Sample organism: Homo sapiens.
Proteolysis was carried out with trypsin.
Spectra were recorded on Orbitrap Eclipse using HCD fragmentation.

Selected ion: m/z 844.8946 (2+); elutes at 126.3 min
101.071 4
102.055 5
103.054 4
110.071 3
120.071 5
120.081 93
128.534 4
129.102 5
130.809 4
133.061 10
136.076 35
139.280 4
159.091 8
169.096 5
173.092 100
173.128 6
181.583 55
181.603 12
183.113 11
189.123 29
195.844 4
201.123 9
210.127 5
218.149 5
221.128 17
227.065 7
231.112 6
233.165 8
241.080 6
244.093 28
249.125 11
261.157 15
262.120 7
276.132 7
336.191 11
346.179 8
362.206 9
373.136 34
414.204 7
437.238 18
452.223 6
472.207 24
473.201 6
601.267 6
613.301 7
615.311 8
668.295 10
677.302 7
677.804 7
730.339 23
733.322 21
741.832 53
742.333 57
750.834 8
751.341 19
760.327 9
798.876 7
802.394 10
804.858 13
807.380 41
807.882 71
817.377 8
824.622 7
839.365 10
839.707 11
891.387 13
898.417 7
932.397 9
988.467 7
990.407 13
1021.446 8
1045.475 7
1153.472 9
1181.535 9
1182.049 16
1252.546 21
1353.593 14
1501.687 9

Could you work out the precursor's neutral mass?
1687.775 Da = 2 × (m/z − 1.00728).

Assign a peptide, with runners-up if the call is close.
DQEVNFQEYVTFLG
Posterior probability: 99%
Lower-ranked matches: none found

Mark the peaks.
| m/z | ion |
|---|---|
| 101.071 | immonium Q |
| 102.055 | immonium E |
| 120.081 | immonium F |
| 136.076 | immonium Y |
| 189.123 | y2 |
| 227.065 | b2-NH3 |
| 244.093 | b2 |
| 336.191 | y3 |
| 362.206 | internal TFL |
| 373.136 | b3 |
| 437.238 | y4 |
| 472.207 | b4 |
| 733.322 | b6 |
| 990.407 | b8 |
| 1153.472 | b9 |
| 1252.546 | b10 |
| 1353.593 | b11 |

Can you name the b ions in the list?
b2, b3, b4, b6, b8, b9, b10 and b11.

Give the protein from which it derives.
Protein S100-A6 (S100A6, P06703), residues 65 to 78.

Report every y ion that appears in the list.
y2, y3 and y4.

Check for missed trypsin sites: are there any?
It has none.